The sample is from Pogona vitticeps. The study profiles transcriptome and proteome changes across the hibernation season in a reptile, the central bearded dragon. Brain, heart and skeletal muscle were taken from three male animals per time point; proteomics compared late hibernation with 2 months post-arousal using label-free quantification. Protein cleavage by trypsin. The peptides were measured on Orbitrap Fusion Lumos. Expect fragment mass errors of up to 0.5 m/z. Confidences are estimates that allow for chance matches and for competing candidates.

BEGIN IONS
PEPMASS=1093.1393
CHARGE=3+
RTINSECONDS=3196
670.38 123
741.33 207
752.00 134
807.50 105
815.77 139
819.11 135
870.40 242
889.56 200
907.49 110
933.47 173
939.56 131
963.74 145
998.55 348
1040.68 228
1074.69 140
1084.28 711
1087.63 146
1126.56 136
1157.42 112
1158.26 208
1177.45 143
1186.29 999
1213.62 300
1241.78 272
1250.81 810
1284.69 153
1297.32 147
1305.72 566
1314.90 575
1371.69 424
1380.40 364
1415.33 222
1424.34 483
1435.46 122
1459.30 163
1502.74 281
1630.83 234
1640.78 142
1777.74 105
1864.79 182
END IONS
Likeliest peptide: TSGDASMQEGFSSQSFQMSASKQEASFSSSR (prob. 99%)
Mods: none; Mass error: +0.8 ppm; Explained intensity: 76%; Bond coverage: 20 of 30; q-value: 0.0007; Protein match: Titin (TTN, A0ABM5EUM0); Species: Pogona vitticeps; Precursor neutral mass: 3276.396 Da; Order not shown by the fragments: T1-D4, A5-S6, S13-Q14, S26-R31
Matched peaks: {"y6": 670.38, "y7": 741.33, "y8": 870.40, "y9": 998.55, "y10": 1126.56, "y11": 1213.62, "y12": 1284.69, "y13": 1371.69, "y14": 1502.74, "y14++": 752.00, "y15": 1630.83, "y16": 1777.74, "y16++": 889.56, "y17": 1864.79, "y19++": 1040.68, "y20++": 1084.28, "y21++": 1157.42, "y22++": 1186.29, "y23++": 1250.81, "y24++": 1314.90, "y25++": 1380.40, "y27++": 1459.30, "b9": 907.49, "y23-H2O++": 1241.78, "y24-H2O++": 1305.72}